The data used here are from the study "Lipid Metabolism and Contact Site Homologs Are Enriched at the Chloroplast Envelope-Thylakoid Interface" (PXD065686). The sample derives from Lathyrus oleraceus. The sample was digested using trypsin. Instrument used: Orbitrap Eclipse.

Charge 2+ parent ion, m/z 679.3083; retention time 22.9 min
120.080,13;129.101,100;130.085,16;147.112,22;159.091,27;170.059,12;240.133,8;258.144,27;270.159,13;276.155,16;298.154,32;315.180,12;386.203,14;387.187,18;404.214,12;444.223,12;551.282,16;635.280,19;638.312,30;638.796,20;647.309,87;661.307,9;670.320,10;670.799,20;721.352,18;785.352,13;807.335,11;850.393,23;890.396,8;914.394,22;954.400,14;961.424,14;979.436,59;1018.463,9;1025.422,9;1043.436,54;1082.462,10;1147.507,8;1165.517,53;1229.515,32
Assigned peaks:
- y1, 147.112
- y2, 276.155
- y3, 404.214
- y4, 551.282
- y5, 638.312
- y6, 785.352
- y7, 914.394
- y8, 1043.436
- y9, 1229.515
- b2, 315.180
- b3, 444.223
- b6, 807.335
- b7, 954.400
- b8, 1082.462
- y1-18, 129.101
- y1-17, 130.085
- y2-18, 258.144
- y3-18, 386.203
- y3-17, 387.187
- y6-64, 721.352
- y7-64, 850.393
- y8-64, 979.436
- y8-18, 1025.422
- y9-64, 1165.517
- b2-17, 298.154
- b8-64, 1018.463
- b9-64, 1147.507
- p-64^2, 647.309
- p-17^2, 670.799
- imm F, 120.080
- imm W, 159.091
First choice: KWEEM(+15.99)SFQEK [0.99]
Mods: oxidation on M5; Precursor error: +0.0 ppm; Backbone bonds with an ion: 9 of 9; Source protein: Transmembrane protein (KIW84_042992, A0A9D4XG29); Position in protein: 117-126; Taxon: Pisum sativum; Order taken from the database: none